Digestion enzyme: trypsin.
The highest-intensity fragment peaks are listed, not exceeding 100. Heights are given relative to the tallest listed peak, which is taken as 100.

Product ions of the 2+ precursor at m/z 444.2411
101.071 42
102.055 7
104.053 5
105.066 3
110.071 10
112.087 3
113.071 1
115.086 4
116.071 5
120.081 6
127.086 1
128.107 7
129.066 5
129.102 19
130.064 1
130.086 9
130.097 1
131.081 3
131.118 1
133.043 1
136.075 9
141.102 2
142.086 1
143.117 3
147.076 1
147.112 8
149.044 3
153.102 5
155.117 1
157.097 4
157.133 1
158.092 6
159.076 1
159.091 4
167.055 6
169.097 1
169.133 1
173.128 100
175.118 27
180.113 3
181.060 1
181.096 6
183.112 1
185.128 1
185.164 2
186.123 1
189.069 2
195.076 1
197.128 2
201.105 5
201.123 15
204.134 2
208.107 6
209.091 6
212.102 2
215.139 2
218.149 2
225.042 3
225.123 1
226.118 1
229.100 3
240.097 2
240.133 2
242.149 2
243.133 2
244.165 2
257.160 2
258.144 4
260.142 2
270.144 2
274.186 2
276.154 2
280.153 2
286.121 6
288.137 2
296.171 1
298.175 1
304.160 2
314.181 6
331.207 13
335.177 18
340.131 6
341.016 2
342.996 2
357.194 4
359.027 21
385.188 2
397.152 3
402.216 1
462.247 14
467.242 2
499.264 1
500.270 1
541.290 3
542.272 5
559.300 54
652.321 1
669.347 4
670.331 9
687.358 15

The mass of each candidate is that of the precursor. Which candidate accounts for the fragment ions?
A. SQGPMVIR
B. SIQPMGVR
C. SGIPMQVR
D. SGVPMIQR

Answer: B

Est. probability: 0.99
Ions assigned:
175.12	y_1
274.19	y_2
331.21	y_3
462.25	y_4
559.30	y_5
280.15	y_5²⁺
687.36	y_6
201.12	b_2
158.09	y_1-NH3
257.16	y_2-NH3
314.18	y_3-NH3
542.27	y_5-NH3
670.33	y_6-NH3
183.11	b_2-H2O
173.13	a_2
129.10	int. GV-CO
157.10	int. GV
189.07	int. MG
201.11	int. PM-CO
226.12	int. QP
229.10	int. PM
242.15	int. IQ
286.12	int. PMG
288.14	int. MGV
385.19	int. PMGV
101.07	immonium Q
104.05	immonium M
112.09	immonium R-NH3